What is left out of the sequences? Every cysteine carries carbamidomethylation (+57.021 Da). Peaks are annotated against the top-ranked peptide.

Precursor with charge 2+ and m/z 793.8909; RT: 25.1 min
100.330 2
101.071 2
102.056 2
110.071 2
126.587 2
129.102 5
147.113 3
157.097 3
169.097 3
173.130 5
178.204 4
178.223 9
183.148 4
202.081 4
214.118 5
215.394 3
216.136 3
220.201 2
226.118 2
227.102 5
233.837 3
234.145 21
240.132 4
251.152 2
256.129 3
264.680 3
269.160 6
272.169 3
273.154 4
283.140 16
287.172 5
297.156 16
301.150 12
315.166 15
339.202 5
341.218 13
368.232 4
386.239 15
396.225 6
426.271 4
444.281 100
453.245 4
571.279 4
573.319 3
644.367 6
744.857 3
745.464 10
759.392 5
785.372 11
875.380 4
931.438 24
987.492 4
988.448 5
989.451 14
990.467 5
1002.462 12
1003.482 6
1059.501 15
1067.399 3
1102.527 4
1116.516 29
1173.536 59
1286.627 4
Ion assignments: 147.113 (y1), 234.145 (y2), 444.281 (y4), 573.319 (y5), 644.367 (y6), 759.392 (y7), 931.438 (y9), 1059.501 (y11), 1116.516 (y12), 1173.536 (y13), 1286.627 (y14), 157.097 (b2), 214.118 (b3), 301.150 (b4), 216.136 (y2-H2O), 426.271 (y4-H2O), 283.140 (b4-H2O), 396.225 (b5-H2O), 453.245 (b6-H2O), 129.102 (a2), 273.154 (a4), 785.372 (precursor-NH3 2+), 202.081 (internal GGS), 227.102 (internal EP), 315.166 (internal GGSL), 102.056 (E immonium)
Rank 1: VGGSLGGGAGDDAEPLSK [almost certain]
Calculated mass: 1585.7584 Da | Matched intensity: 65% | Cleavages seen: 13 of 17 | Observed mass: 1585.767 Da | Peptide ends: one end was not made by the enzyme

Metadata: Experimental condition: run type: standard; material: synthetic tryptic peptide pool. MS/MS on Orbitrap Fusion ETD, fragmentation by HCD. No biological sample was used; the peptides were synthesised.